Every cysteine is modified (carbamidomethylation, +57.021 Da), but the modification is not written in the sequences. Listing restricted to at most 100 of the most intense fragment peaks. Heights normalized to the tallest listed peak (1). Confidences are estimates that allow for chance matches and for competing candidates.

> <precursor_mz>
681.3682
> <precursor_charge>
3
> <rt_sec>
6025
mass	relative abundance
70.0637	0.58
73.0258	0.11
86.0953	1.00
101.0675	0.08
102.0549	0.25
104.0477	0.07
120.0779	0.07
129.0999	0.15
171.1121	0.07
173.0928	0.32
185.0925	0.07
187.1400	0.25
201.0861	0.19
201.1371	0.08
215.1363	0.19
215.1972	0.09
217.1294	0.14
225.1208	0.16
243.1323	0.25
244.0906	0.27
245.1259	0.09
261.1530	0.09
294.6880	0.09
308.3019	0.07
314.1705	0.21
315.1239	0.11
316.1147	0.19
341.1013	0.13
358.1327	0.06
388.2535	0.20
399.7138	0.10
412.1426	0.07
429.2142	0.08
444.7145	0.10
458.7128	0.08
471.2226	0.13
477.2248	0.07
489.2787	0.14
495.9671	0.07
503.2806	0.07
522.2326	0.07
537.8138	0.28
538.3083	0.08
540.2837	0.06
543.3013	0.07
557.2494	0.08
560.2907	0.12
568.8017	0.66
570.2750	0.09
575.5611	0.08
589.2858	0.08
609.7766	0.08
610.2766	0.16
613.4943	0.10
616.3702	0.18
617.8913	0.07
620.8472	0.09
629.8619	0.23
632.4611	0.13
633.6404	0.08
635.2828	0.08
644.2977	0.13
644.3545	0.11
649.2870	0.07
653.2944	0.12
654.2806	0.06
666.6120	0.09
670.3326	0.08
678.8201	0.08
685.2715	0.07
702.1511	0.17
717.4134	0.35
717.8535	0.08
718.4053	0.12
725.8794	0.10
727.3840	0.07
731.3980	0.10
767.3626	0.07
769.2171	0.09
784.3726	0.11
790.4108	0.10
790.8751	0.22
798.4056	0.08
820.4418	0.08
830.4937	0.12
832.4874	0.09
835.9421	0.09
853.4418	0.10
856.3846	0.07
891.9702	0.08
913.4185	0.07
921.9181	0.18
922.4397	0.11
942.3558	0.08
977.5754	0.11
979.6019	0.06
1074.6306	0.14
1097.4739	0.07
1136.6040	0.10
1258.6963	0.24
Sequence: (fo)-TLANENLPSPFLTLDQLK
Estimated probability: 0.80
Competing matches: T(fo)LANENLPSPFLTLDQLK (0.05)
The site of the modification is ambiguous.
Neutral mass: 2041.083 Da
Fragment ions, assuming the first:
mz,ion
388.25,y3
503.28,y4
616.37,y5
717.41,y6
830.49,y7
977.58,y8
489.28,y8++
1074.63,y9
537.81,y9++
1258.70,y11
629.86,y11++
243.13,b2
314.17,b3
557.25,b5
784.37,b7
620.85,y11-H2O++
891.97,y16-NH3++
225.12,b2-H2O
653.29,b6-H2O
654.28,b6-NH3
767.36,b7-NH3
102.05,a1
215.14,a2
358.13,internal-NEN
429.21,internal-PSPF
70.06,Imm-P
86.10,Imm-L/I
120.08,Imm-F

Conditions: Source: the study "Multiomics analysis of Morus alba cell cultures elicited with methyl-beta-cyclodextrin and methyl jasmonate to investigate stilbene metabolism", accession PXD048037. Biological source: Morus alba. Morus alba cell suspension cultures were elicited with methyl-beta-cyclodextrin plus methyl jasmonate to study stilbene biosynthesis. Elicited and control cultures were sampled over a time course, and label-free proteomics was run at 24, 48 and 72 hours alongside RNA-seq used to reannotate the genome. Recorded for this sample: material: suspension culture cells; extract: total protein, phenol extraction, tryptic digest; time: 24 h. Proteins were digested with trypsin. Fragmentation: CID; instrument: 6550 iFunnel Q-TOF LC/MS.